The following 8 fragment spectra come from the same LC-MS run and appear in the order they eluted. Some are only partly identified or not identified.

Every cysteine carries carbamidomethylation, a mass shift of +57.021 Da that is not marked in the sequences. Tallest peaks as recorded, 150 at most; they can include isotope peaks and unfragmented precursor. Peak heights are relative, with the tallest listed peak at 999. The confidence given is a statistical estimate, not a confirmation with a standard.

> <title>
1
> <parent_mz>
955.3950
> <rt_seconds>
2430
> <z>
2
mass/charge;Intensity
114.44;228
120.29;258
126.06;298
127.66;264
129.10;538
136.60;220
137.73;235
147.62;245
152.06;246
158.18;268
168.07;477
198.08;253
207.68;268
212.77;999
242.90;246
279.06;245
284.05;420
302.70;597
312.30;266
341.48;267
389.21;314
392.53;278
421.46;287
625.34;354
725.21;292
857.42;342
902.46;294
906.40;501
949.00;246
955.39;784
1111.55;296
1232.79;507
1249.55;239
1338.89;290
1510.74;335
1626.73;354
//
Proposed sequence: SAKDS(ph)DDEEEVVHVDR - 35% or S(ph)AKDSDDEEEVVHVDR - 25%
The site of the modification is ambiguous.
Peak labels (top candidate):
| m/z | ion |
|---|---|
| 389.21 | y3 |
| 625.34 | y5 |
| 906.40 | parent-H3PO4++ |
| 955.39 | parent++ |
| 1111.55 | y9 |

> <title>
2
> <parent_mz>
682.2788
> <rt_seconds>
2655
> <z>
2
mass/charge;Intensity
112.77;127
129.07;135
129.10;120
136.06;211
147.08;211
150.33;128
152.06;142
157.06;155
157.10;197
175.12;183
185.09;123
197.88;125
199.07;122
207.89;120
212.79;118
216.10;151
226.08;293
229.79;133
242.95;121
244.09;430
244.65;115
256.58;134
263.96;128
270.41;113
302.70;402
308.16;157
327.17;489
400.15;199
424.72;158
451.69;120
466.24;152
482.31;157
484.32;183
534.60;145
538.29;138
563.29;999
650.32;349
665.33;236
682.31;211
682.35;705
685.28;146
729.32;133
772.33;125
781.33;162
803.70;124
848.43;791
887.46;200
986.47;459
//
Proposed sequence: SSSSS(ph)PTSPGSFR - 30% or SS(ph)SSSPTSPGSFR - 25% or S(ph)SSSSPTSPGSFR - 15% or SSS(ph)SSPTSPGSFR - 10%
The site of the modification is ambiguous.
Peak labels (top candidate):
| m/z | ion |
|---|---|
| 147.08 | a2 |
| 157.06 | b2-H2O |
| 175.12 | y1 |
| 244.09 | b3-H2O |
| 424.72 | y8++ |
| 466.24 | y4 |
| 563.29 | y5 |
| 650.32 | y6 |
| 848.43 | y8 |

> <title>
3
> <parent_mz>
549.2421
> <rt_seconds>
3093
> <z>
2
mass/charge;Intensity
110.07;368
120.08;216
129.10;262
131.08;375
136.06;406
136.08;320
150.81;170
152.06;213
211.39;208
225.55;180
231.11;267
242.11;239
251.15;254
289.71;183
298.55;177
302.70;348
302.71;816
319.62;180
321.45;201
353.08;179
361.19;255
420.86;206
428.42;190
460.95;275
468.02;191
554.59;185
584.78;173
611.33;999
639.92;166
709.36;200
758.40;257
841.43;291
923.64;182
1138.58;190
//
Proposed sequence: SAT(ph)FPNAGPR - 60% or S(ph)ATFPNAGPR - 25%
The site of the modification is ambiguous.
Peak labels (top candidate):
| m/z | ion |
|---|---|
| 120.08 | immonium F |
| 131.08 | a2 |
| 242.11 | b3-H3PO4 |
| 611.33 | y6 |
| 758.40 | y7 |
| 841.43 | y8-H3PO4 |

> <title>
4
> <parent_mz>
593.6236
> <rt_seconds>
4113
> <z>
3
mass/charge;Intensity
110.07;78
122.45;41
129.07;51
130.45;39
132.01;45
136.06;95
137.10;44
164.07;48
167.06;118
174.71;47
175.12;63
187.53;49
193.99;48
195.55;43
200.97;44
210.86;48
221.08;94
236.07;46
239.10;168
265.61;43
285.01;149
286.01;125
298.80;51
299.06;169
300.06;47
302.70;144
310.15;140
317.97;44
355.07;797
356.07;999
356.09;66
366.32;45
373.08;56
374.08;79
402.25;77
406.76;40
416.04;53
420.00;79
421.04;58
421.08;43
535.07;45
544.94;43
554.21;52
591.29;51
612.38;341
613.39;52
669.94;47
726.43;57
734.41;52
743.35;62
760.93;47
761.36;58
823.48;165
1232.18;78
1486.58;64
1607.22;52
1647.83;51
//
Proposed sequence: ATHPPSST(ph)PPNPLLNR - 65% or ATHPPSS(ph)TPPNPLLNR - 30%
The site of the modification is ambiguous.
Peak labels (top candidate):
| m/z | ion |
|---|---|
| 110.07 | immonium H |
| 175.12 | y1 |
| 310.15 | b3 |
| 402.25 | y3 |
| 591.29 | b6 |
| 612.38 | y5 |
| 613.39 | y5 M+1 |
| 726.43 | y6 |
| 761.36 | b8-H3PO4 |
| 823.48 | y7 |

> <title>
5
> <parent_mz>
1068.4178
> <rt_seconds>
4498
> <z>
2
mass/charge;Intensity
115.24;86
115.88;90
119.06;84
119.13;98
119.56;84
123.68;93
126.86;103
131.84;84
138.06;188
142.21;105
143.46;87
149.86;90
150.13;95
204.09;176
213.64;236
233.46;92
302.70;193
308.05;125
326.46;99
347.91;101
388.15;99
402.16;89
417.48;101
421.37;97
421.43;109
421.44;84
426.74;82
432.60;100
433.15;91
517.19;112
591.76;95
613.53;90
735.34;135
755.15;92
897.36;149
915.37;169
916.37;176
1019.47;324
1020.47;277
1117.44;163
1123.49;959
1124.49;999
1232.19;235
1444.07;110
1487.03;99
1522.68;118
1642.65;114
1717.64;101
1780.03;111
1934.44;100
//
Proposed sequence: DSGQESES(ph)IPEYTAEEER - 40% or DSGQES(ph)ESIPEYTAEEER - 20%
The site of the modification is ambiguous.
Peak labels (top candidate):
| m/z | ion |
|---|---|
| 388.15 | b4 |
| 517.19 | b5 |
| 915.37 | b9-H3PO4 |
| 916.37 | b9-H3PO4 M+1 |
| 1123.49 | y9 |
| 1124.49 | y9 M+1 |

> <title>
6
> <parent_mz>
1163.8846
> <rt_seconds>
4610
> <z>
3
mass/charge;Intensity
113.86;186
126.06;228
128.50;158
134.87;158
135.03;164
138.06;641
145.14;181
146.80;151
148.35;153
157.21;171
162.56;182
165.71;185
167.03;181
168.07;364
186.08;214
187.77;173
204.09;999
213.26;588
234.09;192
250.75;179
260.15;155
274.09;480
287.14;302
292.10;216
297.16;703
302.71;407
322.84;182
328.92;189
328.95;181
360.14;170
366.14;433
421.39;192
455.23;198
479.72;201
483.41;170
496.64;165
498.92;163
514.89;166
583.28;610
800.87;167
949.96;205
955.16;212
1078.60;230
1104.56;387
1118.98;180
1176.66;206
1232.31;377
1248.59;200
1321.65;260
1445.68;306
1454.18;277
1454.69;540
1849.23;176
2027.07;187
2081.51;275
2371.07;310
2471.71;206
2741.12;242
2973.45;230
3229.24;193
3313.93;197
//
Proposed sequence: TGQPAQPAPSAQQPPRPPAS(ph)PDEPSVAASSVGSSR - 50% or TGQPAQPAPS(ph)AQQPPRPPASPDEPSVAASSVGSSR - 10%
The site of the modification is ambiguous.
Peak labels (top candidate):
| m/z | ion |
|---|---|
| 287.14 | b3 |
| 455.23 | b5 |
| 583.28 | b6 |
| 1104.56 | y12 |
| 1321.65 | b27-H3PO4++ |
| 1445.68 | y15 |
| 1454.18 | y29++ |
| 1454.69 | y29++ M+1 |

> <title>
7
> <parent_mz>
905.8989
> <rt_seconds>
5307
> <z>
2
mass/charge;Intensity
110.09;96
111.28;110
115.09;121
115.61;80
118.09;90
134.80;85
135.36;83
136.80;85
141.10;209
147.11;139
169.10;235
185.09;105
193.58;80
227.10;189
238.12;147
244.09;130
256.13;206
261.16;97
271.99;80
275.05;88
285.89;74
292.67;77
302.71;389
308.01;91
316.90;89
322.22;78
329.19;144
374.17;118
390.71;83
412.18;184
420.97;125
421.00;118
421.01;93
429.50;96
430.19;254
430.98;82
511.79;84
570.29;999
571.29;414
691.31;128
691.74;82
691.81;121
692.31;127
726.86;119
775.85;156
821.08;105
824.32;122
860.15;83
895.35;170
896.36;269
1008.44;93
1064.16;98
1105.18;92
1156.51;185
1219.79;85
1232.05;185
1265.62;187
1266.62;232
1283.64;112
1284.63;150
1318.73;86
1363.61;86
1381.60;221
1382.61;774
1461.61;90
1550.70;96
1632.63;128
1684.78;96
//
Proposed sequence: SSSPAPEFLASS(ph)PPDNK - 75% or SSSPAPEFLAS(ph)SPPDNK - 15%
The site of the modification is ambiguous.
Peak labels (top candidate):
| m/z | ion |
|---|---|
| 147.11 | y1 |
| 238.12 | internal SPA-H2O |
| 244.09 | b3-H2O |
| 256.13 | internal SPA |
| 261.16 | y2 |
| 374.17 | internal PEF |
| 412.18 | b5-H2O |
| 430.19 | b5 |
| 570.29 | y5 |
| 571.29 | y5 M+1 |
| 691.31 | y12++ |
| 691.81 | y12++ M+1 |
| 692.31 | y12++ M+2 |
| 824.32 | y7 |
| 895.35 | y8 |
| 1008.44 | y9 |
| 1283.64 | y12-H3PO4 |
| 1284.63 | y12-H3PO4 M+1 |
| 1363.61 | y12-H2O |
| 1381.60 | y12 |

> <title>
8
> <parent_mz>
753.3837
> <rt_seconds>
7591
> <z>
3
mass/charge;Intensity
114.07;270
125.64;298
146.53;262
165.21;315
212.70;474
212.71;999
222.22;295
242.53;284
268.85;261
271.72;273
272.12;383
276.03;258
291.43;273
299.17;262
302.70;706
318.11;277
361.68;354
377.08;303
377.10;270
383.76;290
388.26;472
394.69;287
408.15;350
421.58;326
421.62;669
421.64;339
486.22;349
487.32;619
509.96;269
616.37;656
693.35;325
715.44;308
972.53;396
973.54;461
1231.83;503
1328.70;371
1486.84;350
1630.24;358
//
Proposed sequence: EAALTSEEVGADLEQVEVLQK - 90%
Peak labels:
| m/z | ion |
|---|---|
| 272.12 | b3 |
| 388.26 | y3 |
| 486.22 | internal DLEQ |
| 487.32 | y4 |
| 616.37 | y5 |
| 715.44 | y6 |
| 972.53 | y8 |
| 973.54 | y8 M+1 |
| 1328.70 | y12 |

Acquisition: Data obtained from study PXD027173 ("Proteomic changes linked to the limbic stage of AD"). Source species: Homo sapiens. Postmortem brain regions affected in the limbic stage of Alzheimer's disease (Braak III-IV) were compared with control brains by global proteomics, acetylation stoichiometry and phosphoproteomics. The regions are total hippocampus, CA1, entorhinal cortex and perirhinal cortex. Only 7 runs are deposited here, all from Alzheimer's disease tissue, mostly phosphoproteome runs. Conditions of this sample: material: brain tissue, CA1 field of hippocampus; clinical group: Alzheimer's disease (Braak stage III-IV); extract: Fe(III)-IMAC phosphopeptide enrichment. Digestion of the proteins employed trypsin. The fragmentation method was HCD, and the measurements were made on Q Exactive HF.